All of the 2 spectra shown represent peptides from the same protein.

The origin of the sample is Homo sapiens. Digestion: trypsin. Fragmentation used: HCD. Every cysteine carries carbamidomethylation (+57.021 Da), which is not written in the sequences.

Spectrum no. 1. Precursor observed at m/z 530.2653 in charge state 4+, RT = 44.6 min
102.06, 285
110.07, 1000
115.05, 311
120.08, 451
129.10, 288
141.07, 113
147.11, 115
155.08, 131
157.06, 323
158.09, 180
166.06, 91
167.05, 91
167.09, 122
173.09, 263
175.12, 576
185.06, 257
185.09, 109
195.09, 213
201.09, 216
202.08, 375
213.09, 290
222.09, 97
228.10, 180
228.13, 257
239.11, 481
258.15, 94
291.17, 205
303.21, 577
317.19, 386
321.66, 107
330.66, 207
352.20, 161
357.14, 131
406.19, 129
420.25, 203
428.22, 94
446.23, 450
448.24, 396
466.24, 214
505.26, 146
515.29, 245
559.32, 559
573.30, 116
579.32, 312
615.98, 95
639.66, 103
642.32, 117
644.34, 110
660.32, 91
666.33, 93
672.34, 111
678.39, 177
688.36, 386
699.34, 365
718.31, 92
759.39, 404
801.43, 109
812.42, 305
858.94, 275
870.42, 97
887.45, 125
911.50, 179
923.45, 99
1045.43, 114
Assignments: 175.12 y1 | 317.19 y3 | 446.23 y4 | 559.32 y5 | 688.36 y6 | 759.39 y7 | 887.45 y8 | 801.43 y14²⁺ | 858.94 y15²⁺ | 615.98 y16³⁺ | 639.66 y17³⁺ | 202.08 b2 | 158.09 y1-NH3 | 428.22 y4-H2O | 870.42 y8-NH3 | 185.06 b2-NH3 | 102.06 E immonium
Peptide matches:
#1 SNAEDTLRSKEQAELEAAR: 99%

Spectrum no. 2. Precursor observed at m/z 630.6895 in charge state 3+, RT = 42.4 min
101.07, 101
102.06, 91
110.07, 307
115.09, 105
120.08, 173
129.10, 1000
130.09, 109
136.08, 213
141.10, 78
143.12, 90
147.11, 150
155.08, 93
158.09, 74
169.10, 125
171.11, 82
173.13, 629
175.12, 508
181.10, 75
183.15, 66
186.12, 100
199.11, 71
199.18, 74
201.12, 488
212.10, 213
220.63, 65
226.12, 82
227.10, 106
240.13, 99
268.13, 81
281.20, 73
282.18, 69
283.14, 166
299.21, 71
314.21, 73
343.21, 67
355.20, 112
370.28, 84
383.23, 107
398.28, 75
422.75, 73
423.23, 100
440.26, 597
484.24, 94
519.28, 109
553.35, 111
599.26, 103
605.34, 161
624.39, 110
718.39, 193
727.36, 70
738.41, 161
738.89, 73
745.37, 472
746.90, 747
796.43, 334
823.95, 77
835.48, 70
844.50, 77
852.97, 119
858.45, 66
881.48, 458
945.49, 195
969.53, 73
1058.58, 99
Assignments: 175.12 y1 | 844.50 y7 | 422.75 y7²⁺ | 605.34 y10²⁺ | 718.39 y12²⁺ | 746.90 y13²⁺ | 796.43 y14²⁺ | 852.97 y15²⁺ | 881.48 y16²⁺ | 186.12 b2 | 299.21 b3 | 398.28 b4 | 158.09 y1-NH3 | 169.10 b2-NH3 | 281.20 b3-H2O | 282.18 b3-NH3 | 141.10 b3-H2O²⁺ | 370.28 a4 | 314.21 internal-LLS | 102.06 E immonium | 110.07 H immonium
Peptide matches:
#1 KGLVGPELHDRLLSAER: 99%

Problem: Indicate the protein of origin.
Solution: Plectin (PLEC, Q15149).